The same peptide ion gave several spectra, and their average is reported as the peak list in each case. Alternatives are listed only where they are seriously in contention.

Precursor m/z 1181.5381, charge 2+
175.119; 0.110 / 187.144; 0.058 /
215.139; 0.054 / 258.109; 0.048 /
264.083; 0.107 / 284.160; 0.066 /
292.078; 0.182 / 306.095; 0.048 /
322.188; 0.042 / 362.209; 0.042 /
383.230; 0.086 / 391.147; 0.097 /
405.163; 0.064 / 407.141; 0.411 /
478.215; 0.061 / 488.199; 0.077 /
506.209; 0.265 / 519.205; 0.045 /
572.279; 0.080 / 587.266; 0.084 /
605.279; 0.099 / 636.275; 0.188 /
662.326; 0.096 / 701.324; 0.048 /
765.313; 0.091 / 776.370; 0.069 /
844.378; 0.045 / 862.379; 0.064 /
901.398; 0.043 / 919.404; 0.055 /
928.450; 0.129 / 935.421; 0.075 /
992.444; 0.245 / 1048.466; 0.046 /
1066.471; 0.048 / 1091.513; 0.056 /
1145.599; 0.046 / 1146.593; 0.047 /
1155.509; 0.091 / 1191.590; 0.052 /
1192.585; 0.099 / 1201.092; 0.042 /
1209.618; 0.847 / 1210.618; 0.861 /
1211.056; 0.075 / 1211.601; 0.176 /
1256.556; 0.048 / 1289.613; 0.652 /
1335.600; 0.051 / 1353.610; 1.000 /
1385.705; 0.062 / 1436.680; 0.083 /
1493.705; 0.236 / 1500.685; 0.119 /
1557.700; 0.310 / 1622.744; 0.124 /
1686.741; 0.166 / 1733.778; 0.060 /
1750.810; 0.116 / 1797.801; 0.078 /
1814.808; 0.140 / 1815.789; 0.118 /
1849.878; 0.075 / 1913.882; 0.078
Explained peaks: 1353.610 y13; 1289.613 y13-CH4SO; 1557.700 y15; 992.444 y10; 1493.705 y15-CH4SO; 636.275 y6; 1686.741 y16; 1814.808 y17; 928.450 y10-CH4SO; 1622.744 y16-CH4SO; 1500.685 y14; 1815.789 y17 isotope; 1750.810 y17-CH4SO; 175.119 y1; 765.313 y7; 1155.509 y11; 1436.680 y14-CH4SO; 572.279 y6-CH4SO; 1913.882 y18; 935.421 y9; 1849.878 y18-CH4SO; 187.144 a2; 1091.513 y11-CH4SO; 215.139 b2; 1335.600 y13-H2O; 701.324 y7-CH4SO; 1256.556 y12; 844.378 b8-H2O
Shortlist:
1) TLC[+31.9898]VVQEGFPTYGGLEGGAM[+15.9949]ER	99%
Modified residues: dioxidation on C3 and oxidation on M20 | Chemical formula: C100H156N26O36S2 | Monoisotopic mass: 2361.0617 Da | Intensity explained: 49% | Cleavages seen: 14 of 21 | Taxon: Escherichia coli | Stretches of unproven order: T1-L2, C3-V4, G14-L15, G17-E21

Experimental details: The sample derives from Escherichia coli. Which fragmentation method? HCD.